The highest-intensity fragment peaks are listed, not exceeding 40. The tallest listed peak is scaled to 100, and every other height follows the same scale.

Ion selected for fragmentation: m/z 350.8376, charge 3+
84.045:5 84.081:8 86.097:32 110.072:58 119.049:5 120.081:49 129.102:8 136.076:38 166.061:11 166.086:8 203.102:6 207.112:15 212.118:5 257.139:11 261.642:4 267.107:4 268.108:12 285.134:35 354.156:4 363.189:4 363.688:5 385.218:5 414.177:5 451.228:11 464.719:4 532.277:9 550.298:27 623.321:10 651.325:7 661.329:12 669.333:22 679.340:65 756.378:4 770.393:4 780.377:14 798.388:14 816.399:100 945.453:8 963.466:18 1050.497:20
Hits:
  SFHEVREF [99%]
Modifications: none | Cleavages seen: 7 of 7 | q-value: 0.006 | Protein's organism: Homo sapiens | Observed mass: 1049.491 Da
Ions assigned:
84.045 5 imm E-H2O
84.081 8 ?
86.097 32 ?
110.072 58 imm H
119.049 5 ?
120.081 49 imm F
129.102 8 ?
136.076 38 ?
166.061 11 ?
166.086 8 y1
203.102 6 ?
207.112 15 a2
212.118 5 ?
257.139 11 internal FH-CO
261.642 4 ?
267.107 4 internal HE
268.108 12 ?
285.134 35 internal FH
354.156 4 b3-H2O
363.189 4 ?
363.688 5 ?
385.218 5 internal EVR
414.177 5 internal FHE
451.228 11 y3
464.719 4 ?
532.277 9 ?
550.298 27 y4
623.321 10 ?
651.325 7 ?
661.329 12 y5-H2O
669.333 22 ?
679.340 65 y5
756.378 4 b6
770.393 4 ?
780.377 14 ?
798.388 14 y6-H2O
816.399 100 y6
945.453 8 y7-H2O
963.466 18 y7
1050.497 20 p

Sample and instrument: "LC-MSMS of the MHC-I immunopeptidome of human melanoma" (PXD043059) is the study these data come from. The sample under study is from Homo sapiens. Experimental condition: extract: MHC class I immunoprecipitated peptides. The peptides were not produced by a protease digestion step. Data acquired on orbitrap.